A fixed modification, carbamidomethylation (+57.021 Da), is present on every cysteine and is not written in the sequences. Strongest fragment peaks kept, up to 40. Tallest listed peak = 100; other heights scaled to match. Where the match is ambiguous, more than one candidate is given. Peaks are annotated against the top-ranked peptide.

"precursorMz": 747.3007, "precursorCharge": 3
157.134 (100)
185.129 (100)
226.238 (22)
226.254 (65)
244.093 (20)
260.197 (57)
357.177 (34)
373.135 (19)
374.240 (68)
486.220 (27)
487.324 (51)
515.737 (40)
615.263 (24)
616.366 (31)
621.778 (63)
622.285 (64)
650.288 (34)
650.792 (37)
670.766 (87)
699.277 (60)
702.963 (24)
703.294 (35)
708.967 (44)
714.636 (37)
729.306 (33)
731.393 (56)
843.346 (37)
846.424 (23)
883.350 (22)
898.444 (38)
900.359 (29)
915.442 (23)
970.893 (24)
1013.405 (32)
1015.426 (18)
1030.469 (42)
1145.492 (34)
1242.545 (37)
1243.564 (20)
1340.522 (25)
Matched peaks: y2+ +IK (260.197) | y3+ +N (374.240) | y4+ +L (487.324) | y5+ +E (616.366) | y6+ +D (731.393) | y7+ +D (846.424) | y11+ (1340.522) | y11++ (670.766) | y12++ +G (699.277) | b2+ +IA (185.129) | b4+ +GD (357.177) | b5+ +E (486.220) | b6+ +E (615.263) | b7+ +N (729.306) | b8+ +N (843.346) | y8-H3PO4+ (915.442) | y9-H3PO4+ (1030.469) | y9-H3PO4++ (515.737) | y10-H3PO4+ (1145.492) | y11-H3PO4+ (1242.545) | y11-H3PO4++ (621.778) | y12-H3PO4++ (650.288) | b9-NH3+ (883.350) | a2+ (157.134) | parent-H3PO4+++ (714.636) | internal EN (244.093) | internal EEN (373.135) | y11-H3PO4++ iso1 (622.285) | y12-H3PO4++ iso1 (650.792)
What it could be:
#1 IAGDEENNGPDDS(ph)DDELNIK [high, 99%]
Mods: phosphorylation on S13 | Elemental formula: C86H135N24O44P | Theoretical neutral mass: 2238.8802 Da | Precursor mass error: +0.0 ppm | Share of listed intensity explained: 78% | Measured neutral mass: 2238.880 Da | Residues whose order the peaks leave open: I1-A2, G3-D4, P10-S13, I19-K20

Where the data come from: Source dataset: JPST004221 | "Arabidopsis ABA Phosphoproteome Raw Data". The biological material was derived from Arabidopsis thaliana. Sample conditions: strain: Col-0; genotype: wild type; material: root; treatment: abscisic acid (ABA); dose: 50 µM; time: 0 min; extract: phosphopeptide enrichment (HAMMOC). Peptides were generated by digestion with trypsin. Fragmentation by HCD; spectra measured on Q Exactive.